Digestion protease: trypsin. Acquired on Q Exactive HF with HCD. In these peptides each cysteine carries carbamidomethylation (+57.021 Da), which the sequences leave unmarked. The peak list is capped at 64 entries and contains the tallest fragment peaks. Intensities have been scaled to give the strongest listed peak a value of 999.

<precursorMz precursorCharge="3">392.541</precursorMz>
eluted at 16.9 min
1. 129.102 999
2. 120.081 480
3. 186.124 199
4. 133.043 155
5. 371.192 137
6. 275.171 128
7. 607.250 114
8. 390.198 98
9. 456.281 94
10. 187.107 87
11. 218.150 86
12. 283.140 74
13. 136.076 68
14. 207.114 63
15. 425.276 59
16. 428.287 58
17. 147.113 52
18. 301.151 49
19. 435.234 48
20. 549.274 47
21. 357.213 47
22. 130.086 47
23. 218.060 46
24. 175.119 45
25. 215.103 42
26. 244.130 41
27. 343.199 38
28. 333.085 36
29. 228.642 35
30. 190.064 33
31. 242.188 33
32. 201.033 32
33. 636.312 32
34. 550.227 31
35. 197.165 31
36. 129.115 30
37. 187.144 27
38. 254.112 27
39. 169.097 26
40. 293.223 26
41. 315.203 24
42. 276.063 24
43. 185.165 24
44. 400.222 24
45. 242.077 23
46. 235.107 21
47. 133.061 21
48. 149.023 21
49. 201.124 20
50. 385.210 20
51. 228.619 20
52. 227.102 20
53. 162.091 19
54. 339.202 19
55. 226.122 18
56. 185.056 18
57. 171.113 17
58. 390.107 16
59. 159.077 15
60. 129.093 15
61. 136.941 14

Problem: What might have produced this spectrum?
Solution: IKDVLGCDGKA (confident, 99%)

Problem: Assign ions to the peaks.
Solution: {"133.04": "immonium C(cam)", "201.12": "y2-NH3", "218.15": "y2", "228.64": "b4 2+", "242.19": "b2", "275.17": "y3", "339.20": "b3-H2O", "357.21": "b3", "390.20": "y4", "428.29": "a4", "456.28": "b4", "550.23": "y5", "607.25": "y6"}

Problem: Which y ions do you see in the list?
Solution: y2, y3, y4, y5 and y6.